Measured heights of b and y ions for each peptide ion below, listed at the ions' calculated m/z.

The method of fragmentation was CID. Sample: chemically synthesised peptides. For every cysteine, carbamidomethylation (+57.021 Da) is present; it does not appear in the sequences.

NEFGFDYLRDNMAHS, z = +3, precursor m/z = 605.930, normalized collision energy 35
[244.0928, 6] [b2+]; [391.1612, 5] [b3+]; [472.2244, 1] [y8++]; [553.7560, 10] [y9++]
[571.7669, 4] [b9++]; [595.2511, 4] [b5+]; [611.2695, 2] [y10++]; [684.8037, 6] [y11++]
[686.3018, 2] [b11++]; [713.3145, 21] [y12++]; [786.8486, 100] [y13++]; [851.3699, 1] [y14++]

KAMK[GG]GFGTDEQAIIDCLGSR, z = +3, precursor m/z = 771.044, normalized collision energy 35
[262.1510, 4] [y2+]; [296.6472, 1] [y5++]; [319.1725, 9] [y3+]; [331.1798, 5] [b3+]
[389.2074, 1] [b6++]; [410.7027, 2] [y7++]; [432.2565, 6] [y4+]; [467.2448, 3] [y8++]
[468.2420, 1] [b8++]; [502.7633, 1] [y9++]; [525.7555, 5] [b9++]; [566.7926, 5] [y10++]
[573.3177, 8] [b4+]; [590.2768, 9] [b10++]; [592.2872, 24] [y5+]; [630.3392, 4] [b5+]
[631.3139, 4] [y11++]; [654.3061, 27] [b11++]; [688.8274, 5] [y12++]; [689.8246, 93] [b12++]
[707.3141, 67] [y6+]; [739.3512, 8] [y13++]; [746.3666, 73] [b13++]; [777.4076, 6] [b6+]
[802.9087, 34] [b14++]; [820.3982, 100] [y7+]; [834.4291, 4] [b7+]; [841.3961, 2] [y15++]
[860.4222, 24] [b15++]; [869.9069, 3] [y16++]; [933.4822, 44] [y8+]; [935.4767, 9] [b8+]
[940.4375, 11] [b16++]; [990.9758, 4] [y17++]; [996.9795, 31] [b17++]; [1004.5193, 28] [y9+]
[1025.4902, 16] [b18++]; [1050.5037, 8] [b9+]; [1056.4961, 2] [y18++]; [1069.0062, 5] [b19++]
[1092.0146, 3] [y19++]; [1132.5779, 3] [y10+]; [1179.5463, 4] [b10+]; [1307.6049, 2] [b11+]
[1378.6420, 2] [b12+]

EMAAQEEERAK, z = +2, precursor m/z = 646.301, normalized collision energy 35
[218.1499, 3] [y2+]; [261.0904, 6] [b2+]; [332.1275, 13] [b3+]; [374.2510, 50] [y3+]
[381.1931, 1] [y6++]; [403.1646, 3] [b4+]; [445.2223, 6] [y7++]; [480.7409, 52] [y8++]
[503.2936, 38] [y4+]; [516.2595, 100] [y9++]; [531.2231, 14] [b5+]; [537.7297, 6] [b9++]
[573.2482, 4] [b10++]; [581.7797, 68] [y10++]; [632.3362, 53] [y5+]; [660.2657, 7] [b6+]
[761.3788, 90] [y6+]; [789.3083, 7] [b7+]; [889.4374, 57] [y7+]; [918.3510, 8] [b8+]
[960.4745, 66] [y8+]; [1031.5116, 41] [y9+]; [1074.4520, 14] [b9+]; [1145.4891, 43] [b10+]
[1162.5521, 5] [y10+]

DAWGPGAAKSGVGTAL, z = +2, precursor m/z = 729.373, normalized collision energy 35
[361.2082, 6] [y4+]; [366.7162, 2] [y8++]; [373.1506, 9] [b3+]; [402.2347, 8] [y9++]
[427.7114, 2] [b9++]; [430.1721, 32] [b4+]; [460.2766, 6] [y5+]; [466.2640, 1] [y11++]
[471.2274, 2] [b10++]; [499.7382, 8] [b11++]; [514.7904, 16] [y12++]; [517.2980, 6] [y6+]
[527.2249, 11] [b5+]; [543.3011, 22] [y13++]; [549.2723, 4] [b12++]; [577.7831, 4] [b13++]
[584.2463, 10] [b6+]; [604.3301, 12] [y7+]; [628.3069, 40] [b14++]; [636.3408, 79] [y14++]
[655.2834, 82] [b7+]; [663.8255, 100] [b15++]; [671.8593, 18] [y15++]; [803.4622, 50] [y9+]
[854.4155, 18] [b9+]; [874.4993, 11] [y10+]; [931.5208, 5] [y11+]; [941.4476, 7] [b10+]
[998.4690, 8] [b11+]; [1028.5735, 60] [y12+]; [1085.5950, 40] [y13+]; [1097.5375, 28] [b12+]
[1154.5588, 6] [b13+]; [1255.6066, 3] [b14+]

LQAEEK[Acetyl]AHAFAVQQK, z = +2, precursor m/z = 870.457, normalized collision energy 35
[275.1714, 5] [y2+]; [313.1870, 3] [b3+]; [403.2299, 18] [y3+]; [442.2296, 4] [b4+]
[464.7536, 2] [y8++]; [500.2722, 4] [y9++]; [502.2984, 23] [y4+]; [510.7591, 1] [b9++]
[571.2722, 6] [b5+]; [573.3355, 37] [y5+]; [584.2933, 2] [b10++]; [585.3250, 4] [y10++]
[619.8118, 7] [b11++]; [649.8462, 7] [y11++]; [669.3461, 5] [b12++]; [714.3675, 20] [y12++]
[720.4039, 48] [y6+]; [733.3754, 7] [b13++]; [741.3777, 13] [b6+]; [749.8860, 81] [y13++]
[791.4410, 55] [y7+]; [797.4046, 21] [b14++]; [812.4149, 15] [b7+]; [813.9153, 11] [y14++]
[928.4999, 84] [y8+]; [949.4738, 45] [b8+]; [999.5370, 64] [y9+]; [1020.5109, 45] [b9+]
[1167.5793, 57] [b10+]; [1169.6426, 39] [y10+]; [1238.6165, 48] [b11+]; [1298.6852, 25] [y11+]
[1337.6848, 100] [b12+]; [1427.7278, 11] [y12+]; [1465.7434, 33] [b13+]; [1498.7649, 20] [y13+]
[1593.8020, 5] [b14+]

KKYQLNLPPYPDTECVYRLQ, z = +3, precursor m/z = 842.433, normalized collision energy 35
[260.1605, 2] [y2+]; [339.7003, 2] [y5++]; [416.2616, 4] [y3+]; [420.2605, 1] [b3+]
[444.7687, 2] [b7++]; [484.2369, 2] [y7++]; [493.2951, 3] [b8++]; [534.7607, 2] [y8++]
[541.8215, 3] [b9++]; [548.3191, 1] [b4+]; [579.3250, 11] [y4+]; [623.3531, 20] [b10++]
[640.8006, 22] [y10++]; [661.4032, 6] [b5+]; [671.8795, 3] [b11++]; [678.3933, 9] [y5+]
[722.3323, 3] [y11++]; [729.3930, 15] [b12++]; [770.8586, 3] [y12++]; [775.4461, 5] [b6+]
[779.9169, 8] [b13++]; [819.3851, 100] [y13++]; [875.9271, 3] [y14++]; [888.5302, 34] [b7+]
[924.4535, 4] [b15++]; [967.4666, 9] [y7+]; [973.9877, 7] [b16++]; [985.5829, 3] [b8+]
[989.4906, 17] [y16++]; [1053.5199, 2] [y17++]; [1055.5193, 10] [b17++]; [1068.5143, 11] [y8+]
[1082.6357, 2] [b9+]; [1133.5699, 12] [b18++]; [1135.0515, 3] [y18++]; [1183.5413, 4] [y9+]
[1190.1119, 12] [b19++]; [1199.0990, 13] [y19++]; [1245.6990, 17] [b10+]; [1280.5940, 22] [y10+]
[1540.7101, 2] [y12+]

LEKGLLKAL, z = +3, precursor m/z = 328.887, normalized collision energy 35
[132.1019, 2] [y1+]; [203.1390, 2] [y2+]; [214.6288, 4] [b4++]; [222.6627, 5] [y4++]
[243.1339, 3] [b2+]; [271.1708, 5] [b5++]; [371.7629, 11] [y7++]; [427.2789, 35] [b8++]
[428.2504, 15] [b4+]; [436.2842, 100] [y8++]; [444.3181, 14] [y4+]; [541.3344, 3] [b5+]
[614.4236, 3] [y6+]

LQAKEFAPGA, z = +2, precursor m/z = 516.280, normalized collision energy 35
[242.1499, 10] [b2+]; [244.1292, 51] [y3+]; [313.1870, 3] [b3+]; [315.1663, 7] [y4+]
[395.7083, 1] [y8++]; [441.2820, 3] [b4+]; [443.2451, 9] [b8++]; [459.7376, 3] [y9++]
[471.7558, 10] [b9++]; [570.3246, 1] [b5+]; [717.3930, 10] [b6+]; [719.3723, 5] [y7+]
[788.4301, 100] [b7+]; [790.4094, 39] [y8+]

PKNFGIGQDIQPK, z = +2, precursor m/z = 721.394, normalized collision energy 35
[226.1550, 21] [b2+]; [244.1656, 39] [y2+]; [340.1979, 9] [b3+]; [372.2242, 6] [y3+]
[421.7296, 1] [b8++]; [478.2640, 6] [y9++]; [479.2431, 2] [b9++]; [485.3082, 48] [y4+]
[487.2664, 13] [b4+]; [535.7851, 7] [b10++]; [544.2878, 11] [b5+]; [551.7982, 1] [y10++]
[599.8144, 9] [b11++]; [600.3351, 16] [y5+]; [608.8196, 5] [y11++]; [648.3408, 13] [b12++]
[657.3719, 77] [b6+]; [672.8671, 25] [y12++]; [714.3933, 6] [b7+]; [728.3937, 3] [y6+]
[785.4152, 74] [y7+]; [842.4519, 12] [b8+]; [898.4993, 21] [y8+]; [955.5208, 54] [y9+]
[957.4789, 67] [b9+]; [1070.5629, 24] [b10+]; [1102.5891, 30] [y10+]; [1198.6215, 100] [b11+]
[1216.6321, 58] [y11+]; [1295.6743, 5] [b12+]

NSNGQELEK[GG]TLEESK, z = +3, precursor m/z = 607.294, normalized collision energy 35
[202.0822, 7] [b2+]; [234.1448, 9] [y2+]; [316.1252, 2] [b3+]; [353.6845, 2] [y6++]
[363.1874, 7] [y3+]; [373.1466, 3] [b4+]; [474.7535, 19] [y7++]; [492.2300, 26] [y4+]
[501.2052, 3] [b5+]; [539.2748, 10] [y8++]; [557.7598, 5] [b9++]; [595.8168, 93] [y9++]
[630.2478, 4] [b6+]; [660.3381, 9] [y10++]; [664.8257, 3] [b11++]; [706.3618, 18] [y6+]
[724.3674, 4] [y11++]; [729.3470, 2] [b12++]; [743.3318, 3] [b7+]; [752.8781, 39] [y12++]
[793.8683, 5] [b13++]; [809.8996, 100] [y13++]; [837.3843, 5] [b14++]; [853.4156, 18] [y14++]
[872.3745, 3] [b8+]; [948.4996, 3] [y7+]

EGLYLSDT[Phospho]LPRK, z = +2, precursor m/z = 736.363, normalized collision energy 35
[300.1554, 7] [b3+]; [303.2139, 2] [y2+]; [400.2667, 100] [y3+]; [448.7155, 2] [y7++]
[463.2187, 6] [b4+]; [505.2575, 36] [y8++]; [513.3508, 54] [y4+]; [576.3028, 18] [b5+]
[586.7892, 24] [y9++]; [643.3312, 10] [y10++]; [663.3348, 6] [b6+]; [671.8420, 45] [y11++]
[694.3647, 24] [y5+]; [778.3618, 11] [b7+]; [809.3917, 7] [y6+]; [896.4237, 47] [y7+]
[959.3758, 3] [b8+]; [1009.5078, 24] [y8+]; [1072.4598, 6] [b9+]; [1172.5712, 4] [y9+]
[1325.6138, 6] [b11+]